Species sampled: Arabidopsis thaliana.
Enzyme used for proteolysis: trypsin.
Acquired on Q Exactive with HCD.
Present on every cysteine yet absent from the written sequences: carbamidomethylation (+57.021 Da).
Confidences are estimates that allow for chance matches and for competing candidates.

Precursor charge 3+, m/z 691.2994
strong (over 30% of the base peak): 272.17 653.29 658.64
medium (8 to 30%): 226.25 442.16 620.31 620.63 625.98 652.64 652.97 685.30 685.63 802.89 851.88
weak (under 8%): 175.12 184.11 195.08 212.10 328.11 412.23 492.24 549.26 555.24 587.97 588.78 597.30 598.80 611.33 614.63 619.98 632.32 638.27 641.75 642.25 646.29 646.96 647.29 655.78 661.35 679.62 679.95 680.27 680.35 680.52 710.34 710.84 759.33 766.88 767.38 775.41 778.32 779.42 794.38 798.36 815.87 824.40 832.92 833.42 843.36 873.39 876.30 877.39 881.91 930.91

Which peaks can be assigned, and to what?
175.12  y1
184.11  a2
195.08  b2-17
212.10  b2
272.17  y2
328.11  internal-PDD
412.23  y4-98
442.16  b4
549.26  b10^2
555.24  b5
588.78  y11-98^2
598.80  b11^2
611.33  y6-98
638.27  y5
646.29  y12-98^2
658.64  prec-98^3
685.30  prec-18^3
685.63  prec-17^3
710.34  y13-98^2
710.84  y13-98^2+i
759.33  y13^2
766.88  y14-98^2
767.38  y14-98^2+i
778.32  y7-98
798.36  b7
815.87  y14^2
824.40  y15-98^2
851.88  b16-98^2
873.39  y15^2
876.30  y7
877.39  y8-98
881.91  y16-98^2
930.91  y16^2

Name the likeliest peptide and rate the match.
NPDDIKDNGKVS(+79.97)AQAS(+79.97)PR, probability 0.99